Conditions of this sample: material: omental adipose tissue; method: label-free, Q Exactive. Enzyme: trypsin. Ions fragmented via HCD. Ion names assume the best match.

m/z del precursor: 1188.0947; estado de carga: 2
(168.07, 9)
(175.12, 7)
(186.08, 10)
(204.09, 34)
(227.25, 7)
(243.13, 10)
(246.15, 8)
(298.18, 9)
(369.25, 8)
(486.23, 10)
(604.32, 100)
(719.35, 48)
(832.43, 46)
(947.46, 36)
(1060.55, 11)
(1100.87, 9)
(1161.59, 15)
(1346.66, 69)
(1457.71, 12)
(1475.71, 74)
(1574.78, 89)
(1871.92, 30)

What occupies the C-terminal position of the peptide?
Arginine [R].

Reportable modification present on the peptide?
Yes: deamidation on N17 and carbamidomethylation on C18.

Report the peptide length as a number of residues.
Length: 22 residues.

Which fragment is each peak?
y1 (175.12) | y2 (246.15) | y5 (604.32) | y6 (719.35) | y7 (832.43) | y8 (947.46) | y9 (1060.55) | y10 (1161.59) | y12 (1346.66) | y13 (1475.71) | y14 (1574.78) | b2 (243.13) | y13-H2O (1457.71) | int PTV (298.18)

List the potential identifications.
IESSSPTVVEGQTLDLN(deam)C(cam)VVAR (99%)

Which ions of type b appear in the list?
b2.

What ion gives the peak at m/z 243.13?
m/z 243.13, ion b2, the first 2 residues (IE), charge 1+.

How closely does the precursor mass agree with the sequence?
The deviation from the calculated m/z of 1188.0916 is +2.6 ppm.

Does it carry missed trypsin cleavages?
None present.